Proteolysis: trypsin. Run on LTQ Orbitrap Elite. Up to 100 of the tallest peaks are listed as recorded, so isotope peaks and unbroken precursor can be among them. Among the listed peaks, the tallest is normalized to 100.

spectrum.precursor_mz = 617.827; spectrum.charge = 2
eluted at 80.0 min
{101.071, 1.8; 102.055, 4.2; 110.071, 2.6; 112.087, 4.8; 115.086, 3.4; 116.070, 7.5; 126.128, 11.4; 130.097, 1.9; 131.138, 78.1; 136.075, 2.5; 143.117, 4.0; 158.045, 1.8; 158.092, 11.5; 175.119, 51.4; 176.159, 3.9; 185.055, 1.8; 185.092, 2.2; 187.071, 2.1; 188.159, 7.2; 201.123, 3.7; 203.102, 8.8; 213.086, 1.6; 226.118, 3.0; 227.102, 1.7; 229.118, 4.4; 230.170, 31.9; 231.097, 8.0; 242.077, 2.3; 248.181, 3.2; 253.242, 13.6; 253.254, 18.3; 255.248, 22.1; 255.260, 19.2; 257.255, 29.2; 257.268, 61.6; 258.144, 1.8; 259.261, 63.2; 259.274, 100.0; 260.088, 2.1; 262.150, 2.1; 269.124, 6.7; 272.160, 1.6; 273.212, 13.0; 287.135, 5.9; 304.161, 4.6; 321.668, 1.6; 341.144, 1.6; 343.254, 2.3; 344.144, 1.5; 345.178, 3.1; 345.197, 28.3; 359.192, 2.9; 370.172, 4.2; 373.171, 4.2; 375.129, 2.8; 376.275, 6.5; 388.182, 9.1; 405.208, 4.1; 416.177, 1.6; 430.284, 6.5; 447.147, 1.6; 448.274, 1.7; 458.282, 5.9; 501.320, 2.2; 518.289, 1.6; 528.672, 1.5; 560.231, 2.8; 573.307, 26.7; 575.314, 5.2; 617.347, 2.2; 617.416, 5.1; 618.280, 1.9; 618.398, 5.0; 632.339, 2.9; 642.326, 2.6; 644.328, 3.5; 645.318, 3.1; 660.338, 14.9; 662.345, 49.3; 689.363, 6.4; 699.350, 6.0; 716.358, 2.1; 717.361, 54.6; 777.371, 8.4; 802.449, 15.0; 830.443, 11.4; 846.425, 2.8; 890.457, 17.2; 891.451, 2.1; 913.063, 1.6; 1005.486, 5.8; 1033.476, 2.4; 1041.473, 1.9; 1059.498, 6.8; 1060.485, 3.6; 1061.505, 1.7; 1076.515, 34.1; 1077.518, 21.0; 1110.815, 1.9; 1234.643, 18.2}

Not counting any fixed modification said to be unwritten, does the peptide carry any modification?
Yes. Present: a TMT 6/10/11-plex tag on the N-terminus.

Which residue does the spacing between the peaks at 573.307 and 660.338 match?
The gap comes to 87.031. The residue that fits is serine (S), residue mass 87.032.

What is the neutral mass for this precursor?
A neutral mass of 1233.639 Da follows from (m/z − 1.00728) × 2.

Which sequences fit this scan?
(tmt)-DIDSGITER
Confidence: high

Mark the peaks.
131.138 -> tag reporter; 717.361 -> b5; 175.119 -> y1; 662.345 -> y6; 230.170 -> intact tag; 345.197 -> b1; 573.307 -> b3; 1234.643 -> precursor; 890.457 -> y8; 802.449 -> a6; 660.338 -> b4; 158.092 -> y1-NH3; 126.128 -> tag reporter; 830.443 -> b6; 388.182 -> y3-NH3; 777.371 -> y7; 430.284 -> a2; 689.363 -> a5; 699.350 -> b5-H2O; 287.135 -> y2-NH3; 458.282 -> b2; 575.314 -> y5; 112.087 -> immonium R-NH3; 304.161 -> y2; 373.171 -> IDSG internal; 102.055 -> immonium E; 405.208 -> y3; 645.318 -> y6-NH3; 359.192 -> SGIT internal; 642.326 -> b4-H2O; 242.077 -> DSG-H2O internal; 260.088 -> DSG internal; 258.144 -> SGI internal; 518.289 -> y4; 272.160 -> GIT internal

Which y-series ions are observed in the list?
y1, y2, y3, y4, y5, y6, y7 and y8.

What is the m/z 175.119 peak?
m/z 175.119 is due to y1, that is, the last residue (R), charge 1+.

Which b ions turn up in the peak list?
b1, b2, b3, b4, b5 and b6.